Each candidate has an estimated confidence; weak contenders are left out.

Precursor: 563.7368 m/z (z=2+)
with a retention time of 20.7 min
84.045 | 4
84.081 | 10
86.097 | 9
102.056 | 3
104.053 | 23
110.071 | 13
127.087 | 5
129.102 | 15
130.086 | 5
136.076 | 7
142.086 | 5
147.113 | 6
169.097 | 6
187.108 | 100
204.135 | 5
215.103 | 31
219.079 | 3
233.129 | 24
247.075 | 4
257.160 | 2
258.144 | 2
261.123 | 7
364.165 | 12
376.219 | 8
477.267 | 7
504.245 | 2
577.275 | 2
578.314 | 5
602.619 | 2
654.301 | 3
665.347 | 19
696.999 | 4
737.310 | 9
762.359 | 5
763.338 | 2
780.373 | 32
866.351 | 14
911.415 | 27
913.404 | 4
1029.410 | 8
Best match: PYEC[+57.0215]NVC[+57.0215]GK
Confidence: about even
Alternative assignments: PYQ[+0.9840]C[+57.0215]NVC[+57.0215]GK [less likely]
More than one peptide fits the precursor and some of the fragments.
Neutral mass: 1125.459 Da
Ions assigned (best match): immonium E-H2O = 84.045 | immonium K-NH3 = 84.081 | immonium E = 102.056 | y1-H2O = 129.102 | y1-NH3 = 130.086 | immonium Y = 136.076 | y1 = 147.113 | y2-NH3 = 187.108 | y2 = 204.135 | a2 = 233.129 | b2 = 261.123 | y3 = 364.165 | y5 = 577.275 | y6 = 737.310 | y7 = 866.351 | y8 = 1029.410

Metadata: The sample was taken from Homo sapiens. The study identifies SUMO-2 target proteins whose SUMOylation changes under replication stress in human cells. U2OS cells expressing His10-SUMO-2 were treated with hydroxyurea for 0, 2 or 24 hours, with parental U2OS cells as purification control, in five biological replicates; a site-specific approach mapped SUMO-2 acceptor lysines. The sample: strain: U2OS; treatment: hydroxyurea; time: 24 h; extract: His10-SUMO-2 conjugate purification (denaturing). Proteins were digested with trypsin. MS/MS fragmentation: HCD.